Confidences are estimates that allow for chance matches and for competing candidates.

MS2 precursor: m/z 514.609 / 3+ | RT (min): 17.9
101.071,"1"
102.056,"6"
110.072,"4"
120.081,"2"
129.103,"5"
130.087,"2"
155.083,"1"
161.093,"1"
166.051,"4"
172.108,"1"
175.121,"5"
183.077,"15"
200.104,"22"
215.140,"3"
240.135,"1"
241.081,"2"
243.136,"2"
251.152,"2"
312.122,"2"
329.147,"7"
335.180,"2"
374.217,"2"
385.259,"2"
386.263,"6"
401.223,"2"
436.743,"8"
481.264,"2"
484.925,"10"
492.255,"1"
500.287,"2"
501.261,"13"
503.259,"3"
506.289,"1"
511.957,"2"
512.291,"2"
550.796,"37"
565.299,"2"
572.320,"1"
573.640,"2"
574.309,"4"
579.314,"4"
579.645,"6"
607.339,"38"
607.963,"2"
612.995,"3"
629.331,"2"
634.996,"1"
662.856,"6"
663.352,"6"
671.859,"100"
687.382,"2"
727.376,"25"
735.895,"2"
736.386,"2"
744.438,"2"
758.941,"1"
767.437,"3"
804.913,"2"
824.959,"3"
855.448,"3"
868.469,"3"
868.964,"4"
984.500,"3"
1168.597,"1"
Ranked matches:
1) AQEIVEAARAEAQR (prob. 0.99)
Mods: none; Chemical formula: C63H108N22O23; Matched intensity: 75%; Cleavages seen: 10 of 13; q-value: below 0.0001; From protein: ATP synthase subunit b (atpF, A0A1M6HP03); Observed mass: 1540.805 Da; Order not fixed by the main ion series: A8-A10, A12-Q13
Peak assignments:
101.071 → Q immonium
102.056 → E immonium
172.108 → a2
175.121 → y1
183.077 → b2-NH3
200.104 → b2
215.140 → int EI-CO
243.136 → int EI
312.122 → b3-NH3
329.147 → b3
374.217 → y3
401.223 → y7++
436.743 → y8++
492.255 → y9-H2O++
501.261 → y9++
503.259 → y4
550.796 → y10++
607.339 → y11++
662.856 → y12-H2O++
663.352 → y12-NH3++
671.859 → y12++
727.376 → y13-NH3++
735.895 → y13++
855.448 → y8-NH3
1168.597 → b11

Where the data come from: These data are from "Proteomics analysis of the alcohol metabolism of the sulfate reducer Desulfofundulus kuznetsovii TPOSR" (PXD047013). The sample analysed here came from Desulfofundulus sp. TPOSR. Recorded for this sample: strain: TPOSR (DSM 110707); genome: GCF_011393055.1; material: cells; treatment: lactate (20 mM) as electron donor; time: mid-exponential phase. Digestion of the proteins employed trypsin. Fragmentation by HCD; spectra measured on Orbitrap Exploris 480.